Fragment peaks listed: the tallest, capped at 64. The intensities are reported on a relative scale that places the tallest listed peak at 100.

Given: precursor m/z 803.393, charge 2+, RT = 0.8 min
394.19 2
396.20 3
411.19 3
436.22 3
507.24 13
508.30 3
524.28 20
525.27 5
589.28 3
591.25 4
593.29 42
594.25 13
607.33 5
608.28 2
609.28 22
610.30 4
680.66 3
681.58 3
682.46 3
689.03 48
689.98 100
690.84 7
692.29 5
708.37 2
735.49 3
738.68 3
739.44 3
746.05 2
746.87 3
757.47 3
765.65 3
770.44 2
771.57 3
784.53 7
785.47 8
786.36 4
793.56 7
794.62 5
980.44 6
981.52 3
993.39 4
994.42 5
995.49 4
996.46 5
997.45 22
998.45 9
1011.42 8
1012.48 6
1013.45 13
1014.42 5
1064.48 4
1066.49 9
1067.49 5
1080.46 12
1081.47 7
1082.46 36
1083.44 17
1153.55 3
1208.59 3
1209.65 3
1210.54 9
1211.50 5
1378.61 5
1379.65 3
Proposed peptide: INPAGAPNYVP[Oxidation]GEYK
Probability correct: 0.55
Other possibilities: INPAGAP[Oxidation]NYVPGEYK [0.20]
Too few site-determining ions to place the modification firmly.
Measured neutral mass: 1604.771 Da
Fragment matches for the leading candidate: 396.20 b4+, 507.24 b6-NH3+, 508.30 b6-NH3+ 13C, 524.28 b6+, 525.27 b6+ 13C, 591.25 y5-H2O+, 593.29 a7+, 609.28 y5+, 610.30 y5+ 13C, 689.98 y13++, 708.37 y6+, 735.49 b8+, 746.87 y14++, 980.44 b10-NH3+, 981.52 b10-NH3+ 13C, 997.45 b10+, 998.45 b10+ 13C, 1064.48 y9-H2O+, 1082.46 y9+, 1083.44 y9+ 13C, 1153.55 y10+, 1210.54 y11+, 1211.50 y11+ 13C, 1378.61 y13+, 1379.65 y13+ 13C

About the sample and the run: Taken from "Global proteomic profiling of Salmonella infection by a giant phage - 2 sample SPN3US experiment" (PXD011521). Proteins were cut into peptides with trypsin. Acquisition was done on LTQ Orbitrap Velos. The fragment scans are low resolution (about ±0.5 m/z).